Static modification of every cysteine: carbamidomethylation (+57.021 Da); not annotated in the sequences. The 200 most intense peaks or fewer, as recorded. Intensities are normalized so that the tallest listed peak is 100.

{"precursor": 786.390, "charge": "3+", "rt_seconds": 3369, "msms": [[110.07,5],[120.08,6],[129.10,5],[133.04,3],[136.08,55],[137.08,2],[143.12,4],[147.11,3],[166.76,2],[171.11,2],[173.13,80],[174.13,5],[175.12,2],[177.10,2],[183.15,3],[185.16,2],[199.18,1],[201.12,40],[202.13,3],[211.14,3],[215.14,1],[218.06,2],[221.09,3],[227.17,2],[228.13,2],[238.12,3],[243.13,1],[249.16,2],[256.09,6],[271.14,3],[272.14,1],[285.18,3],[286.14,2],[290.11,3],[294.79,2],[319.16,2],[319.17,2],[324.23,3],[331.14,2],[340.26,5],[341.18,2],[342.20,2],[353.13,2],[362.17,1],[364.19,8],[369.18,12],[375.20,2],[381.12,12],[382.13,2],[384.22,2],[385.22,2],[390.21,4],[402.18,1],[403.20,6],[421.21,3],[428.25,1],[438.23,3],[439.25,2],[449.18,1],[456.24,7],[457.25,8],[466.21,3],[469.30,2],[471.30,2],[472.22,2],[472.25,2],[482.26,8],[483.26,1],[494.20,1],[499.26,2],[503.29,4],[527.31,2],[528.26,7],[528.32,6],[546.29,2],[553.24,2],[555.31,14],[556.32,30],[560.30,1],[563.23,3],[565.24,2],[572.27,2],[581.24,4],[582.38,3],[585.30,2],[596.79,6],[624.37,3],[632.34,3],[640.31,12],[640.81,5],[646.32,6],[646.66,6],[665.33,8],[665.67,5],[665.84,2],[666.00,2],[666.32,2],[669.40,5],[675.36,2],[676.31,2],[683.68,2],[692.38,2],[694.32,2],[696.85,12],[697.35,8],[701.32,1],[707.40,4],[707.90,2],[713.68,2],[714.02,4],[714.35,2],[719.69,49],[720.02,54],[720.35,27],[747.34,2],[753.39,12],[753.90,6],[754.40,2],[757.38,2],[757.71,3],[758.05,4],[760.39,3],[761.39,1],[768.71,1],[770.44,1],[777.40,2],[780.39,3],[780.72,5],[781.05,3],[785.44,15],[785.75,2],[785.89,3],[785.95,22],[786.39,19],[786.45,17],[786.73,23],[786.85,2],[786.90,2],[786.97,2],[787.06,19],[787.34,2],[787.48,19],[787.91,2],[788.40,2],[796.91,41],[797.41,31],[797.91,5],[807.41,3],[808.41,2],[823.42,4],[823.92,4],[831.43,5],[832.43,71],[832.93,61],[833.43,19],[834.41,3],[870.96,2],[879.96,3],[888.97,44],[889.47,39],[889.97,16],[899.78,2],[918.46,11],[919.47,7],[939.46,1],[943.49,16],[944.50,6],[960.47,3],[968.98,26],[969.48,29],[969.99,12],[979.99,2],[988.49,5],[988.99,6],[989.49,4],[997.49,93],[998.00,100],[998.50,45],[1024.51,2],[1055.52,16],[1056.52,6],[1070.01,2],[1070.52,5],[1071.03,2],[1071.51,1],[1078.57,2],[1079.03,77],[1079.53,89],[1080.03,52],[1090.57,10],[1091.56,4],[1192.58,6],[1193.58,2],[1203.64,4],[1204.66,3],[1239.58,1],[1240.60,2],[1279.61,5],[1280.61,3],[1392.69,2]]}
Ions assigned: y1 +R (175.12); y3 +GS (319.17); y4 +A (390.21); y5 +L (503.29); y6 +E (632.34); y7 +Q (760.39); y8 +A (831.43); y9 +S (918.46); y10 +H (1055.52); y10²⁺ (528.26); y11 +H (1192.58); y11²⁺ (596.79); y12 +S (1279.61); y12²⁺ (640.31); y13 +L (1392.69); y13²⁺ (696.85); y14²⁺ +L (753.39); y15²⁺ +S (796.91); y16²⁺ +A (832.43); y17²⁺ +L (888.97); y18²⁺ +C (968.98); y19²⁺ +G (997.49); y19³⁺ (665.33); y20²⁺ +Y (1079.03); y20³⁺ (719.69); y21³⁺ +L (757.38); b2 +SL (201.12); b3 +Y (364.19); b4 +G (421.21); b5 +C (581.24); b6 +L (694.32); y16-H2O²⁺ (823.42); y17-H2O²⁺ (879.96); y18-NH3²⁺ (960.47); y19-H2O²⁺ (988.49); y20-H2O²⁺ (1070.01); y20-NH3²⁺ (1070.52); b4-H2O (403.20); b5-H2O (563.23); b6-H2O (676.31); b7-H2O (747.34); a2 (173.13); a5 (553.24); a6 (666.32); parent-H2O³⁺ (780.39); parent³⁺ (786.39); int LL-CO (199.18); int EL-CO (215.14); int GC (218.06); int YG (221.09); int LL (227.17); int EL (243.13); int GCL (331.14); int YGC (381.12); int GCLA (402.18); int LYGC (494.20); immonium H (110.07); immonium C(cam) (133.04); immonium Y (136.08); immonium Y iso1 (137.08); a2 iso1 (174.13); b2 iso1 (202.13); int YGC iso1 (382.13); y12²⁺ iso1 (640.81); y19³⁺ iso1 (665.67); y19³⁺ iso2 (666.00); y13²⁺ iso1 (697.35); y20³⁺ iso1 (720.02); y20³⁺ iso2 (720.35); y14²⁺ iso1 (753.90); y14²⁺ iso2 (754.40); y21³⁺ iso1 (757.71); y21³⁺ iso2 (758.05); y7 iso1 (761.39); parent-H2O³⁺ iso1 (780.72); parent-H2O³⁺ iso2 (781.05); parent³⁺ iso1 (786.73); y15²⁺ iso1 (797.41); y15²⁺ iso2 (797.91); y16-H2O²⁺ iso1 (823.92); y16²⁺ iso1 (832.93); y16²⁺ iso2 (833.43); y17²⁺ iso1 (889.47); y17²⁺ iso2 (889.97); y9 iso1 (919.47); y18²⁺ iso1 (969.48); y18²⁺ iso2 (969.99); y19-H2O²⁺ iso1 (988.99); y19-H2O²⁺ iso2 (989.49); y19²⁺ iso1 (998.00); y19²⁺ iso2 (998.50); y10 iso1 (1056.52); y20-NH3²⁺ iso1 (1071.03); y20²⁺ iso1 (1079.53); y20²⁺ iso2 (1080.03); y11 iso1 (1193.58); y12 iso1 (1280.61)
Putative IDs:
1. SLYGCLASLLSHHSAQELAGSR [0.99]
PTMs: only the fixed ones
Formula: C100H161N31O33S
Explained intensity: 78%
Cleavages seen: 20 of 21
Observed mass: 2356.148 Da

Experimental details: Source organism: Homo sapiens. Recorded for this sample: clinical group: histologically normal; time: adult; material: liver; extract: basic reversed-phase peptide fractionation; method: basic reversed-phase fractionation, LTQ Orbitrap Velos; fraction: 16. Which fragmentation method? HCD.